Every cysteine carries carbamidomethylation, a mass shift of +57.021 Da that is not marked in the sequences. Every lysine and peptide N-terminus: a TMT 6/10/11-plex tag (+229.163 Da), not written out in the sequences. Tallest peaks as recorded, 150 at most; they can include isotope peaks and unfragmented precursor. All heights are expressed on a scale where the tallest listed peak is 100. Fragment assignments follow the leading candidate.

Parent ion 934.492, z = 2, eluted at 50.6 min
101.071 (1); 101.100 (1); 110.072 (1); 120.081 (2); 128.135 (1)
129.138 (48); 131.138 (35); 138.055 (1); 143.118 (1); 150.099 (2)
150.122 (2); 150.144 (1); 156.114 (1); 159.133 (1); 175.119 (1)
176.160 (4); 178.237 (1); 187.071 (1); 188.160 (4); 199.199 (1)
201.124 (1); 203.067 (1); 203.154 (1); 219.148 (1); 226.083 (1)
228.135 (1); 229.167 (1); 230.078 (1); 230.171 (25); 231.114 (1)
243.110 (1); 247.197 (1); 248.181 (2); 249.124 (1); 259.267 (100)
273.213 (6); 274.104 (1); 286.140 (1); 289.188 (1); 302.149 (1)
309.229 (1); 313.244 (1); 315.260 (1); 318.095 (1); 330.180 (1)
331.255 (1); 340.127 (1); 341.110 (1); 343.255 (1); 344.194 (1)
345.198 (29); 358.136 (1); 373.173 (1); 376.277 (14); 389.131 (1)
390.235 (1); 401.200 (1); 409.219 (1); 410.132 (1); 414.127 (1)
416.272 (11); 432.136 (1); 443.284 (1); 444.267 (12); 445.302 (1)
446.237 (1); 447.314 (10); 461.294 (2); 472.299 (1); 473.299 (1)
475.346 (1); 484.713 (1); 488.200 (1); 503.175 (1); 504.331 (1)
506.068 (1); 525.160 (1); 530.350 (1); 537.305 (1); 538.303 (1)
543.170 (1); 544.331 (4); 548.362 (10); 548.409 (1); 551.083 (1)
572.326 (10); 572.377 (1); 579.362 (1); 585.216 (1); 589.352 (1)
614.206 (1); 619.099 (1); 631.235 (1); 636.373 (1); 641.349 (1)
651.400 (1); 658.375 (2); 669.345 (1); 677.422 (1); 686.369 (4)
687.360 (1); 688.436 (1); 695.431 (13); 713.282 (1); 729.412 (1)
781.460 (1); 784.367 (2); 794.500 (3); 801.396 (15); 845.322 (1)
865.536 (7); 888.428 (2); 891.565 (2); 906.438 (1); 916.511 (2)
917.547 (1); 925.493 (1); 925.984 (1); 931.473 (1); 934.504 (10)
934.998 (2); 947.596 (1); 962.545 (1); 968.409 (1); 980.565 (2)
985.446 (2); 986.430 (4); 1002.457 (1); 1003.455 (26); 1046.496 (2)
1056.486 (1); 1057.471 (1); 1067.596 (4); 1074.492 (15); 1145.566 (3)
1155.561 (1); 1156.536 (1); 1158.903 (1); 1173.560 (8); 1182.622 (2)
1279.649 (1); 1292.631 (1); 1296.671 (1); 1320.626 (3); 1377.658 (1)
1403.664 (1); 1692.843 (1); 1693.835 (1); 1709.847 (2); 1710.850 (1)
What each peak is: y1+ = 376.277, y2+ = 447.314, y3+ = 548.362, y4+ = 695.431, y5+ = 794.500, y6+ = 865.536, y7+ = 980.565, y8+ = 1067.596, y9+ = 1182.622, y10+ = 1296.671, b1+ = 345.198, b2+ = 444.267, b3+ = 572.326, b4+ = 686.369, b5+ = 801.396, b6+ = 888.428, b7+ = 1003.455, b8+ = 1074.492, b9+ = 1173.560, b10+ = 1320.626, y3-H2O+ = 530.350, y4-H2O+ = 677.422, y7-H2O+ = 962.545, y10-NH3+ = 1279.649, b4-NH3+ = 669.345, b5-NH3+ = 784.367, b7-H2O+ = 985.446, b7-NH3+ = 986.430, b8-H2O+ = 1056.486, b8-NH3+ = 1057.471, b9-H2O+ = 1155.561, b9-NH3+ = 1156.536, b11-H2O+ = 1403.664, a2+ = 416.272, a3+ = 544.331, a4+ = 658.375, a8+ = 1046.496, a9+ = 1145.566, a10+ = 1292.631, precursor-H2O++ = 925.493, precursor-NH3++ = 925.984, int(DA) = 187.071, int(DS) = 203.067, int(VQ) = 228.135, int(ND) = 230.078, int(FT-H2O) = 231.114, int(QN) = 243.110, int(FT) = 249.124, int(SDA) = 274.104, int(DAV) = 286.140, int(DSD) = 318.095, int(QND) = 358.136, int(SDAV) = 373.173, int(DSDA) = 389.131, int(NDSD) = 432.136, imm(Q) = 101.071, imm(F) = 120.081, cleaved tag = 230.171, reporter ion = 128.135, reporter ion = 129.138, reporter ion = 131.138
Candidate: DVQNDSDAVFTAK
How sure: very strong
PTMs: only the fixed ones
Elemental formula: C75[13C]8H132N18[15N]2O28
Theoretical neutral mass: 1866.9729 Da
Matched intensity: 65%
Bond coverage: 12 of 12
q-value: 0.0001
Neutral mass: 1866.969 Da

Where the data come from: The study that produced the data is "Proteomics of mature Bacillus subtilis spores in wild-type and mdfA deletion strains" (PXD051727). Species sampled: Bacillus subtilis PY79. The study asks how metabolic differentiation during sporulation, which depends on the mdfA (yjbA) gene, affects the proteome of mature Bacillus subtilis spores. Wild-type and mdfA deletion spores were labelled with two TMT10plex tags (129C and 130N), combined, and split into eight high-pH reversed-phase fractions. Experimental condition: strain: PY79; material: mature spores; extract: high pH reversed-phase peptide fraction; fraction: 3. The protein sample was treated with trypsin for digestion. The instrument used was Orbitrap Fusion.